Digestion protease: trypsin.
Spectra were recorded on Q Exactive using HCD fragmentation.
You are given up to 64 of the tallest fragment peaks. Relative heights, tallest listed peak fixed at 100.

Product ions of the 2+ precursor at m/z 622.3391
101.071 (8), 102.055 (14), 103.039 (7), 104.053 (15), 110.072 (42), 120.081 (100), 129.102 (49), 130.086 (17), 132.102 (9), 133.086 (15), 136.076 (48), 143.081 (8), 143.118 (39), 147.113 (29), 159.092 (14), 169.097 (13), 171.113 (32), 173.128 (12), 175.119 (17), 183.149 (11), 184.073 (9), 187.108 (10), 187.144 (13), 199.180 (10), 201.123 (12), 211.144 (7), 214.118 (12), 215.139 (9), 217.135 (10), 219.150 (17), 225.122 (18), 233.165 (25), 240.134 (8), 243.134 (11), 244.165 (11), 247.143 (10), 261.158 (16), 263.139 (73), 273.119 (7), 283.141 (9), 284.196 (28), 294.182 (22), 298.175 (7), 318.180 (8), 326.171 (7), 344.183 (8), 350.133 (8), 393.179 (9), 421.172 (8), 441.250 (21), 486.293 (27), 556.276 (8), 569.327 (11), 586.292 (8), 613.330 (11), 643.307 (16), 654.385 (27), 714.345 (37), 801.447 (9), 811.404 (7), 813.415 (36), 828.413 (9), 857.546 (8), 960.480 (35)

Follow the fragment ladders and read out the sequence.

With m/z 622.3391 and charge 2+, the precursor has a neutral mass of 1242.664 Da.

The y-ion series, read from the C-terminus, with a start of 19.018 (water plus a proton):
y1 147.113: +128.095 = K
y2 294.182: +147.069 = F
y3 441.250: +147.068 = F
y4 556.276: +115.026 = D
y5 643.307: +87.031 = S
y6 714.345: +71.038 = A
y7 813.415: +99.070 = V
y8 960.480: +147.065 = F
Delta mass, final y ion to intact peptide (MH+): 283.19 = an open gap

b series read N-terminus first; origin at a proton (1.007):
b2 171.113: +170.106 = a mass that would fit A + V, or G + L/I
b3 284.196: +113.083 = L/I

Reading, N- to C-terminus: [170.106 Da]LFVASDFFK (unresolved stretches are given as masses). Leu and Ile weigh the same, so both are written L.

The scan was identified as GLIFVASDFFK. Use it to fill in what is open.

170.106 Da is GL, whose residues add up to 170.106.
Its calculated mass is 1242.665 Da, and the precursor gives 1242.664.

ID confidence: firm, 99%
Peak identities:
m/z 120.081: imm(F)
m/z 129.102: y1-H2O
m/z 143.118: a2
m/z 714.345: y6
m/z 813.415: y7
m/z 960.480: y8
m/z 171.113: b2
m/z 147.113: y1
m/z 284.196: b3
m/z 294.182: y2
m/z 441.250: y3
m/z 130.086: y1-NH3
m/z 643.307: y5
m/z 613.330: precursor-H2O^2+
m/z 350.133: SDF internal
m/z 421.172: ASDF internal
m/z 556.276: y4
m/z 318.180: FVA internal